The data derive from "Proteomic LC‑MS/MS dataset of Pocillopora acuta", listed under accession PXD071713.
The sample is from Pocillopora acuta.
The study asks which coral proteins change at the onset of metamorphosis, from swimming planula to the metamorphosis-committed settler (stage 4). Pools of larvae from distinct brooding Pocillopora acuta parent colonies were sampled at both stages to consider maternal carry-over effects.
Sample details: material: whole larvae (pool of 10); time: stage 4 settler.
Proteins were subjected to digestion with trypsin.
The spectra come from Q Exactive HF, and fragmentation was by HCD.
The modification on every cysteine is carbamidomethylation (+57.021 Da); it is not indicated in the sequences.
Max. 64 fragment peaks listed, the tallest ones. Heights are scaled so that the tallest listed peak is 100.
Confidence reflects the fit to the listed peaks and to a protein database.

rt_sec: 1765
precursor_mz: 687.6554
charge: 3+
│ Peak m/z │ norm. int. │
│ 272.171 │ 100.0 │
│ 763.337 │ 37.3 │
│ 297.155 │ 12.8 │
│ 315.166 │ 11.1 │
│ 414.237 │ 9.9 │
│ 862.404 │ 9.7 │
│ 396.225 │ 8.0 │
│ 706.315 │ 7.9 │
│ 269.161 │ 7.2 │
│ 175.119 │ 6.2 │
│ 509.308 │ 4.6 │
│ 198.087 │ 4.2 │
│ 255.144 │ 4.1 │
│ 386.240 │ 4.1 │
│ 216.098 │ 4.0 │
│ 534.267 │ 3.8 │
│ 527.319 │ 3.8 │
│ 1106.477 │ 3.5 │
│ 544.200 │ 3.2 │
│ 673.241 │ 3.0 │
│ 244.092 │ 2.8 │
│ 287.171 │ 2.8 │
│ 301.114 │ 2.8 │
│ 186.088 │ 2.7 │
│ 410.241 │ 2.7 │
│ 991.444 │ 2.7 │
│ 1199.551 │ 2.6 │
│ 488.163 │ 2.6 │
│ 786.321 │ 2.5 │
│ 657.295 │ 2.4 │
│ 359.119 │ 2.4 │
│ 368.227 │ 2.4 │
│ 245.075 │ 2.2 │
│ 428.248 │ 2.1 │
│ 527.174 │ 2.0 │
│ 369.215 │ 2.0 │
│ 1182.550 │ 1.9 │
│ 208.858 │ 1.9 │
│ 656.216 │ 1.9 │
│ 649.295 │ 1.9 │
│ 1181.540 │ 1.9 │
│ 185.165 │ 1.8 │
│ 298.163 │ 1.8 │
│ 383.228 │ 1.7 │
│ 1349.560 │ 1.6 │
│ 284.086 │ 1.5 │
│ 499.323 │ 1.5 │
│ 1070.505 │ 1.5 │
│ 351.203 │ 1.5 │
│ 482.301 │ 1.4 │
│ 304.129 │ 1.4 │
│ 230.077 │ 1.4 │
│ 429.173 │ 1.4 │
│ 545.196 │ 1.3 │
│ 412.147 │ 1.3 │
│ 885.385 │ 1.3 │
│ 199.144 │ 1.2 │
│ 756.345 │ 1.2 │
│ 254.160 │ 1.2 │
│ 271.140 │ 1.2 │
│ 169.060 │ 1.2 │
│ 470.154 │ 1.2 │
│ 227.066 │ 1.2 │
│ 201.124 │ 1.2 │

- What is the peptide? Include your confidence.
  GGTVVIGQDQDEVGGDFDPR
Match confidence: 99%
Close rivals: none

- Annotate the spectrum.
  272.17 → y2
763.34 → y7
297.16 → b4-H2O
315.17 → b4
414.24 → b5
862.40 → y8
396.23 → b5-H2O
706.32 → y6
175.12 → y1
509.31 → b6-H2O
198.09 → b3-H2O
255.14 → y2-NH3
386.24 → a5
216.10 → b3
534.27 → y4
527.32 → b6
1106.48 → y10
244.09 → QD internal
287.17 → a4
301.11 → GQD internal
186.09 → GQ internal
991.44 → y9
1199.55 → b12
488.16 → DQDE internal
359.12 → DQD internal
245.08 → DE internal
1182.55 → b12-H2O iso1
649.30 → y5
1181.54 → b12-H2O
1349.56 → y12
499.32 → a6
1070.51 → b11
230.08 → GGD internal
429.17 → GQDQ internal
199.14 → VV internal
254.16 → y2-H2O
227.07 → DE-H2O internal
201.12 → TV internal

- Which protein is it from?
  Pentraxin family member (pdam_00017274, A0A3M6TF94, Pocillopora damicornis), residues 168 to 187.